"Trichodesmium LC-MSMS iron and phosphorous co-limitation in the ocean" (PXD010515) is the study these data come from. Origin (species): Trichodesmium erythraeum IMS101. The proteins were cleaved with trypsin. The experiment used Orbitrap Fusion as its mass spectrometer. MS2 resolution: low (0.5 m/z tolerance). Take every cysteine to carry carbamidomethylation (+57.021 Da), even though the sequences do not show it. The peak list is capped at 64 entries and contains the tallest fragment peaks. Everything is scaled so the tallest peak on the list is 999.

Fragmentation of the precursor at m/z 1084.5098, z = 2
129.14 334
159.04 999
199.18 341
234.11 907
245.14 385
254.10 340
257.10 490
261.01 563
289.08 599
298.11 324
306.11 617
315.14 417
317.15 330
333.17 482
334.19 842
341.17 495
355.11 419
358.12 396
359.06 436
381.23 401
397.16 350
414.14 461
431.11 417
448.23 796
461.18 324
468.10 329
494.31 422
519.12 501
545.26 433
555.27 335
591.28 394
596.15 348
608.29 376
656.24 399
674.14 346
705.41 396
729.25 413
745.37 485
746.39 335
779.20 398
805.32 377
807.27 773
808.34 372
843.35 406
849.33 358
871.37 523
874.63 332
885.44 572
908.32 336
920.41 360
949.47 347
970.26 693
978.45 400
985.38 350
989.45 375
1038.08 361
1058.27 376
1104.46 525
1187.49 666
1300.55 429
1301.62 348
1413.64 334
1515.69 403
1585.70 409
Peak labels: y2+ = 234.11, a2+ = 306.11, b2+ = 334.19, y3+ = 381.23, b3-NH3+ = 431.11, b3+ = 448.23, y4+ = 494.31, b4+ = 519.12, y5+ = 608.29, y6+ = 745.37, y8+ = 989.45, y9+ = 1104.46
Best match: WFNAATILM[+15.9949]DDEHNIFSK
Conf.: 0.99
Alternative assignments: none found
Formula: C98H142N24O30S | Intensity explained: 23% | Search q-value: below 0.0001 | Species: Trichodesmium erythraeum | Order not shown by the fragments: W1-F2, A5-M9, D11-E12, S17-K18